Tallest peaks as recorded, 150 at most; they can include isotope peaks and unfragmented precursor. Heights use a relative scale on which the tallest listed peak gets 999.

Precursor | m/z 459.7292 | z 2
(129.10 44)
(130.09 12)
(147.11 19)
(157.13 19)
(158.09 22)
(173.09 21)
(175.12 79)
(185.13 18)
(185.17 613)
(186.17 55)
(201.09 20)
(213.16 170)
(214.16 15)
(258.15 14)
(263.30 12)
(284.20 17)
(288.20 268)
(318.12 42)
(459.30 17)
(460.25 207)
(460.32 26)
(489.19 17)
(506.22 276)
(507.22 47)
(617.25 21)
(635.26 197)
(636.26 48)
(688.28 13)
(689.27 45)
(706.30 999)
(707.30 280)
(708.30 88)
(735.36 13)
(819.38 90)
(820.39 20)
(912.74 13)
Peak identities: y1 +R (175.12); y4 +GNC(cam) (506.22); y5 +E (635.26); y6 +A (706.30); y7 +I (819.38); b2 +VI (213.16); b3 +A (284.20); y1-17 (158.09); y2-17 (318.12); y4-17 (489.19); y5-18 (617.25); y6-18 (688.28); y6-17 (689.27); a2 (185.17); int(IA-28) (157.13); int(AE-28) (173.09); int(IA) (185.13); int(AE) (201.09); a2 M+1 (186.17); b2 M+1 (214.16); y4 M+1 (507.22); y5 M+1 (636.26); y6 M+1 (707.30); y7 M+1 (820.39)
Sequence: VIAEGNC(cam)R
Est. probability: 0.99
Not ruled out: none found
Error: +5.4 ppm
Share of listed intensity explained: 81%
Bond coverage: 5 of 7
Observed mass: 917.444 Da
Order not fixed by the main ion series: G5-C7

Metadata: The sample is from Arabidopsis thaliana. The sample: strain: Col-0; genotype: wild type; material: seedlings (cotyledons); treatment: lincomycin; time: 6 days after sowing; extract: soluble protein fraction. Digestion of the proteins employed trypsin. Measured on Q Exactive.